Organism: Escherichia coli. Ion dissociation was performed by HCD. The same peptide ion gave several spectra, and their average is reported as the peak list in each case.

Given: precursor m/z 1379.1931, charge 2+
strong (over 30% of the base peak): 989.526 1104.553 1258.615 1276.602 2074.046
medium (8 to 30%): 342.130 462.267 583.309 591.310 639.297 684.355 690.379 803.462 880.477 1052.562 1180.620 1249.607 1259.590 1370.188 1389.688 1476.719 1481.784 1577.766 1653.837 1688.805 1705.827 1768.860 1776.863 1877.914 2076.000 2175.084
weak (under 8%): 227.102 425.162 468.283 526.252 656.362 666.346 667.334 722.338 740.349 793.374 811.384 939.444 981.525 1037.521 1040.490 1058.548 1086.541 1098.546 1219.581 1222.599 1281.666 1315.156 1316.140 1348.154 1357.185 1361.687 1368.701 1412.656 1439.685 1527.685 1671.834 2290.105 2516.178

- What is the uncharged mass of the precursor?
  The expression (m/z − 1.00728) × 2 evaluates to 2756.372 Da.

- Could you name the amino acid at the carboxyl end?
  Arginine, symbol R.

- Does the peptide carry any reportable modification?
  Yes, it is modified: deamidation on N17.

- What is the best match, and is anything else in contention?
  KLPEDTPVTAQTSIGDN(+0.98)GEIVESTVR
Est. probability: 99%

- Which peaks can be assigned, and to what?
  462.267 -> y4; 591.310 -> y5; 690.379 -> y6; 803.462 -> y7; 989.526 -> y9; 1104.553 -> y10; 1219.581 -> y11; 1276.602 -> y12; 1389.688 -> y13; 1476.719 -> y14; 1577.766 -> y15; 1705.827 -> y16; 1776.863 -> y17; 1877.914 -> y18; 2074.046 -> y20; 1037.521 -> y20(2+); 2175.084 -> y21; 2290.105 -> y22; 1258.615 -> y24(2+); 1315.156 -> y25(2+); 468.283 -> b4; 583.309 -> b5; 684.355 -> b6; 880.477 -> b8; 981.525 -> b9; 1052.562 -> b10; 1180.620 -> b11; 1281.666 -> b12; 1368.701 -> b13; 1481.784 -> b14; 1653.837 -> b16; 1768.860 -> b17; 1086.541 -> y10-H2O; 1688.805 -> y16-NH3; 1249.607 -> y24-H2O(2+); 666.346 -> b6-H2O; 667.334 -> b6-NH3; 656.362 -> a6; 1370.188 -> p-H2O(2+); 227.102 -> int(PE); 342.130 -> int(PED); 639.297 -> int(PEDTPV)

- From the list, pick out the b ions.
  b4, b5, b6, b8, b9, b10, b11, b12, b13, b14, b16 and b17.

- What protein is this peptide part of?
  Glucans biosynthesis protein G (mdoG, P33136), residues 438 to 463.

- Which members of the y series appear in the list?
  y4, y5, y6, y7, y9, y10, y11, y12, y13, y14, y15, y16, y17, y18, y20, y21, y22, y24 and y25.